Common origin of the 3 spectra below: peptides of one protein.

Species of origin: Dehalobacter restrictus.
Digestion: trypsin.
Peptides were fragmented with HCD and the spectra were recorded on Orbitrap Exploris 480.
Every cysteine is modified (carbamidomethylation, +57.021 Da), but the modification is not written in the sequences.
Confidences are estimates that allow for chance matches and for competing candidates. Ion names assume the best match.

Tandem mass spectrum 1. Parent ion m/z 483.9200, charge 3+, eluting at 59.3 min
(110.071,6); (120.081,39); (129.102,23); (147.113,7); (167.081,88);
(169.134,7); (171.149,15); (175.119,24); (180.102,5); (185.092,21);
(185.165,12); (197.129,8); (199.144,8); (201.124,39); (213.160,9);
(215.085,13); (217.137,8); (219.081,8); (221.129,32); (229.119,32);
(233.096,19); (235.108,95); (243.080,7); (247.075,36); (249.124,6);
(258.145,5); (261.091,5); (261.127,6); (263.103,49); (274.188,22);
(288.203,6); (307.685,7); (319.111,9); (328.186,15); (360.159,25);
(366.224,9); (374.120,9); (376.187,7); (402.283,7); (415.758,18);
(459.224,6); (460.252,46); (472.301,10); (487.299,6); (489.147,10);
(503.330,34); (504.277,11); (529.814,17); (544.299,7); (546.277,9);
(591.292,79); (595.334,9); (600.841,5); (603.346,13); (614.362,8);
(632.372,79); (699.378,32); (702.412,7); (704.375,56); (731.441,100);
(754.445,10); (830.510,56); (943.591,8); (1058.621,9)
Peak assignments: 129.102 is y1-H2O, 147.113 is y1, 233.096 is a2, 243.080 is b2-H2O, 261.091 is b2, 307.685 is y5-H2O++, 328.186 is int(DIV), 360.159 is int(MDI), 366.224 is y6++, 374.120 is b3-H2O, 402.283 is y3, 415.758 is y7++, 459.224 is int(MDIV), 472.301 is y8++, 489.147 is b4-H2O, 503.330 is y4, 529.814 is y9++, 595.334 is y10++, 614.362 is y5-H2O, 632.372 is y5, 731.441 is y6, 830.510 is y7, 943.591 is y8, 1058.621 is y9
Peptide matches:
- EMMDIVVETVRK	0.99
Probable co-eluting peptide: DFLMGEVR (2+), giving 175.119 is y1, 263.103 is b2, 274.188 is y2, 376.187 is b3, 460.252 is y4, 591.292 is y5, 704.375 is y6

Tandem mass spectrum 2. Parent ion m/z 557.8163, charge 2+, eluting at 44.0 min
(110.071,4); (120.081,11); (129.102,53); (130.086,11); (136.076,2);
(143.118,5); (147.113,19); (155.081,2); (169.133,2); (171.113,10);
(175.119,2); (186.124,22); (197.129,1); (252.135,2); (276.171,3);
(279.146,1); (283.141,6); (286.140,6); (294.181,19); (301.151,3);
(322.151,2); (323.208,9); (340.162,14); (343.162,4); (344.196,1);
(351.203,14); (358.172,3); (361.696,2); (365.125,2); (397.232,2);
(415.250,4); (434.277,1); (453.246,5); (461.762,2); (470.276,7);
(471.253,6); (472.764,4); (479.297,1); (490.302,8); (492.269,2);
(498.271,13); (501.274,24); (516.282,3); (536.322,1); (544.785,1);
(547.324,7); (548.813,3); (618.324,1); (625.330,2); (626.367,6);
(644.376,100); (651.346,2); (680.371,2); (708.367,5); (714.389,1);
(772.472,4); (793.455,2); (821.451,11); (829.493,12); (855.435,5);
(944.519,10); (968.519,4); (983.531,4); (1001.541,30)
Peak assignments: 120.081 is immonium F, 129.102 is y1-H2O, 130.086 is y1-NH3, 143.118 is a2, 147.113 is y1, 155.081 is int(PG), 169.133 is int(PV-CO), 171.113 is b2, 186.124 is int(GK), 197.129 is int(PV), 252.135 is int(PGP), 276.171 is y2-H2O, 286.140 is b3, 294.181 is y2, 301.151 is int(DGK), 343.162 is b4, 344.196 is int(PVF), 351.203 is int(PGPV), 358.172 is int(GDGK), 361.696 is b8++, 415.250 is y8++, 453.246 is b5-H2O, 471.253 is b5, 472.764 is y9++, 490.302 is y4, 492.269 is y10-H2O++, 498.271 is int(PGPVF), 501.274 is y10++, 547.324 is y5, 548.813 is parent-H2O++, 625.330 is b7, 644.376 is y6, 772.472 is y7, 793.455 is a9, 821.451 is b9, 829.493 is y8, 944.519 is y9, 968.519 is b10, 983.531 is y10-H2O, 1001.541 is y10
Peptide matches:
- IGDGKPGPVFK	0.99

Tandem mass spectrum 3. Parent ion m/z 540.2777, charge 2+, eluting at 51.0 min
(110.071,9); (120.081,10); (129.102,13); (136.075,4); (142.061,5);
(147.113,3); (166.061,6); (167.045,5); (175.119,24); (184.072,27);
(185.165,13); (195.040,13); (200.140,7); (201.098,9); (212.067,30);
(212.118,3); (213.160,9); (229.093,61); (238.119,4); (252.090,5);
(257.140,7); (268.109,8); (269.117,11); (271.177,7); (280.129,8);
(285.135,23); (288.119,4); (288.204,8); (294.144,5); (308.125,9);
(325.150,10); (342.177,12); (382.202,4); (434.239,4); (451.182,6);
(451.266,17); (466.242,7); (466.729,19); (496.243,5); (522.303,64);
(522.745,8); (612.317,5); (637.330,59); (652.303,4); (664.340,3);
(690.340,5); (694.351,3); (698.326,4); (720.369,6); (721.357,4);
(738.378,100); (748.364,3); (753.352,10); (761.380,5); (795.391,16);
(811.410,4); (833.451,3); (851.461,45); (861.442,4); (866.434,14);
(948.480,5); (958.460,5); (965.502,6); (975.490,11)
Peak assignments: 136.075 is immonium Y, 175.119 is y1, 201.098 is a2, 212.067 is b2-NH3, 229.093 is b2, 271.177 is y2-NH3, 288.119 is int(TDA), 288.204 is y2, 325.150 is b3-NH3, 342.177 is b3, 434.239 is y3-NH3, 451.182 is int(TDAY), 451.266 is y3, 522.303 is y4, 637.330 is y5, 720.369 is y6-H2O, 721.357 is y6-NH3, 738.378 is y6, 833.451 is y7-H2O, 851.461 is y7, 948.480 is y8-NH3, 965.502 is y8
Peptide matches:
- NNLTDAYIR	0.99

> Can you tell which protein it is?
Branched-chain-amino-acid aminotransferase (ilvE, A0A857DHK8).

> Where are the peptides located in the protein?
EMMDIVVETVRK (68-79), NNLTDAYIR (80-88), IGDGKPGPVFK (261-271).

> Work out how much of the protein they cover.
Of 288 residues, they cover 32 (11%).